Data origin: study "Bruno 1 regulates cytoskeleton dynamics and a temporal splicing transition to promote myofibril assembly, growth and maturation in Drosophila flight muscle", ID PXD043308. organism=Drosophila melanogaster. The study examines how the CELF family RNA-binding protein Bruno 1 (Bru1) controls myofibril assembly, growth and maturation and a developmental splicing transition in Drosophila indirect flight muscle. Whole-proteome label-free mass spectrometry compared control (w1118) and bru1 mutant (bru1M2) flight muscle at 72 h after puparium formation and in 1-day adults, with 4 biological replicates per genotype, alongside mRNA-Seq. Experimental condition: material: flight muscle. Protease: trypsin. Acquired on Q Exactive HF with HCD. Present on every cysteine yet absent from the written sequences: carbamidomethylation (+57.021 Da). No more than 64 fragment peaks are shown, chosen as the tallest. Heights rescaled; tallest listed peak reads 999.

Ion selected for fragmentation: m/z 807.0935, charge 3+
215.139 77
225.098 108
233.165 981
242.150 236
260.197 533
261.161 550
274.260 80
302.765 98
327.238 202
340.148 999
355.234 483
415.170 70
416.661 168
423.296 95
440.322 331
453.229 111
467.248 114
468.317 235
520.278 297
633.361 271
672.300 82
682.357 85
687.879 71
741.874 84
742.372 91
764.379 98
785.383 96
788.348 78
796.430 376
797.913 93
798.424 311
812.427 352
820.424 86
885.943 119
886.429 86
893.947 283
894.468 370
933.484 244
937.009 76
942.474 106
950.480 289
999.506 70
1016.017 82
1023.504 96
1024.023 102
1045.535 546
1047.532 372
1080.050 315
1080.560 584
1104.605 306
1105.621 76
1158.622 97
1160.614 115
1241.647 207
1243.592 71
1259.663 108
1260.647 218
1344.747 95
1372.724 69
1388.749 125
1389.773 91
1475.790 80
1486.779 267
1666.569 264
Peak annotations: 260.197: y2+; 520.278: y4+; 633.361: y5+; 796.430: y6+; 933.484: y7+; 467.248: y7++; 1047.532: y8+; 1160.614: y9+; 687.879: y11++; 1023.504: y17++; 1080.050: y18++; 261.161: b2+; 1045.535: b9+; 1158.622: b10+; 1259.663: b11+; 1372.724: b12+; 1486.779: b13+; 812.427: b14++; 893.947: b15++; 1016.017: b17++; 1080.560: b18++; 1241.647: b11-H2O+; 233.165: a2+; 1344.747: a12+; 215.139: internal IT; 415.170: internal NHY
Possible peptides:
1) FLITDRPSDITINHYIMELK [confident]
Mass error: -1.3 ppm | Bonds covered: 12 of 19 | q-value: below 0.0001 | Organism: Drosophila melanogaster | Neutral mass: 2418.259 Da